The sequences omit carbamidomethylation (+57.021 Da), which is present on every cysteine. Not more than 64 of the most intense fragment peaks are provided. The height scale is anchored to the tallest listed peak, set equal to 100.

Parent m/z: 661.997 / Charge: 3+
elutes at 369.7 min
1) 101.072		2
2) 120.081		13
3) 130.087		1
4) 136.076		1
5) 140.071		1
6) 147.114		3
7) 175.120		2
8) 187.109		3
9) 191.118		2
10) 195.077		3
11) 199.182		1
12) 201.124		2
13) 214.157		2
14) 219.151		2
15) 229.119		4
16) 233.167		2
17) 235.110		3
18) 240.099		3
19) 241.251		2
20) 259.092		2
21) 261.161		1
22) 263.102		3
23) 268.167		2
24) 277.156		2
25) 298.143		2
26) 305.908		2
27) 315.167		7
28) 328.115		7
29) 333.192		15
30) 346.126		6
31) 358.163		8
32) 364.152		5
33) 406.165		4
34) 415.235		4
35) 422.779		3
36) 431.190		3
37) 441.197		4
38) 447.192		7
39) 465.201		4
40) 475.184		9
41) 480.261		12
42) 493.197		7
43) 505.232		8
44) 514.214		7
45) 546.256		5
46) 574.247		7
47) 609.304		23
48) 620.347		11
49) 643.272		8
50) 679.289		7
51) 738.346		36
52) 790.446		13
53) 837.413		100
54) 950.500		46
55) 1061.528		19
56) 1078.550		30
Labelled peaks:
imm. Q	101.072
imm. F	120.081
y1-NH3	130.087
y1	147.114
internal VS	187.109
internal VE-CO	201.124
internal VE	229.119
internal DF-CO	235.110
internal EE	259.092
internal DF	263.102
internal SVQ	315.167
b3-H2O	328.115
y2	333.192
b3	346.126
internal VEE	358.163
internal TDF	364.152
a4	465.201
b4-H2O	475.184
y3	480.261
b4	493.197
internal VEEF	505.232
b5-H2O	574.247
y4	609.304
b6	679.289
y5	738.346
y6	837.413
y7	950.500
y8-NH3	1061.528
y8	1078.550
Interpretation: ETDFVSVQQIVEEFWK (confident, 99%)
Modified residues: none | Calculated monoisotopic mass: 1982.9626 Da | Share of listed intensity explained: 80% | Backbone bonds with an ion: 11 of 15 | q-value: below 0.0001 | Protein match: phosphoglucomutase (alpha-D-glucose-1,6-bisphosphate-dependent) (BN1205_033350, A0A0F7USE7) | Location: 472-487 | Residues whose order the peaks leave open: E1-D3, V5-S6, V7-Q8

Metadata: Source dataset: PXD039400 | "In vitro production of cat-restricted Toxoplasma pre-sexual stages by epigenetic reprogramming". The study covers Homo sapiens and Toxoplasma gondii RH. Sample details: strain: RH AP2XII-1 mAID / AP2XI-2 mAID; material: infected human foreskin fibroblast cells; genotype: AP2XII-1 and AP2XI-2 conditional double knockdown (auxin-inducible degron); treatment: indole-3-acetic acid (AP2 depletion); time: 48 h; medium: DMEM with 10% fetal bovine serum. Proteolysis: trypsin. The peptides were measured on Q Exactive HF.